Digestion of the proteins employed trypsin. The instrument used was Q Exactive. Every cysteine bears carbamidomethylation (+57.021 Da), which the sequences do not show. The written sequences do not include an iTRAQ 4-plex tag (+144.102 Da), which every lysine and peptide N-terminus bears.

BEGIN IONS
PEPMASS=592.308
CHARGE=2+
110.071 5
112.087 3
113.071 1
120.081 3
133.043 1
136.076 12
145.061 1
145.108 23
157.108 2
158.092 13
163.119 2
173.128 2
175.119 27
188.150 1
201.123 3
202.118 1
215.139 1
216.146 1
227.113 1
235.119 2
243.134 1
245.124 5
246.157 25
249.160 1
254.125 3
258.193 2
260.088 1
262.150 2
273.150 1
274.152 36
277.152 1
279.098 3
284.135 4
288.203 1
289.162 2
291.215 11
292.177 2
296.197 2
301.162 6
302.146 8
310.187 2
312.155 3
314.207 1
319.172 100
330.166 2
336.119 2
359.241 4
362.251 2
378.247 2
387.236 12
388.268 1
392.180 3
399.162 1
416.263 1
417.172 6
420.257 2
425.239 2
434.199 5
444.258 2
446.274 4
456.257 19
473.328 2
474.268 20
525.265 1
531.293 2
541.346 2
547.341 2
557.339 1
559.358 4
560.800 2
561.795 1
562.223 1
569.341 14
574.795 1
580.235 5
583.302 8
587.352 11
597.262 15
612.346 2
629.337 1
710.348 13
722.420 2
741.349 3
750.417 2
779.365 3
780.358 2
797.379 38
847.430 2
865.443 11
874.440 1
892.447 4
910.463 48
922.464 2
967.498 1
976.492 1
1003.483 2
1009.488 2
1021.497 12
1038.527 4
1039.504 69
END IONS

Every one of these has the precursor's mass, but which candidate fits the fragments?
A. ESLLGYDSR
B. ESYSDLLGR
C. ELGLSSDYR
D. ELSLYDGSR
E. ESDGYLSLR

D, that is, ELSLYDGSR.

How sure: confident
Peak labels: 112.09 = Imm-R-NH3, 136.08 = Imm-Y, 145.06 = int(GS), 145.11 = cleaved tag, 157.11 = y1-H2O+, 158.09 = y1-NH3+, 173.13 = int(LS-CO), 175.12 = y1+, 201.12 = int(LS), 245.12 = y2-NH3+, 246.16 = a1+, 260.09 = int(DGS), 262.15 = y2+, 274.15 = b1+, 279.10 = int(YD), 296.20 = int(LSL-H2O), 301.16 = y3-H2O+, 302.15 = y3-NH3+, 314.21 = int(LSL), 319.17 = y3+, 336.12 = int(YDG), 359.24 = a2+, 387.24 = b2+, 392.18 = int(LYD), 417.17 = y4-NH3+, 434.20 = y4+, 446.27 = a3+, 456.26 = b3-H2O+, 474.27 = b3+, 559.36 = a4+, 569.34 = b4-H2O+, 580.24 = y5-NH3+, 583.30 = precursor-H2O++, 587.35 = b4+, 597.26 = y5+, 710.35 = y6+, 722.42 = a5+, 750.42 = b5+, 779.37 = y7-H2O+, 780.36 = y7-NH3+, 797.38 = y7+, 847.43 = b6-H2O+, 865.44 = b6+, 892.45 = y8-H2O+, 910.46 = y8+, 922.46 = b7+, 1009.49 = b8+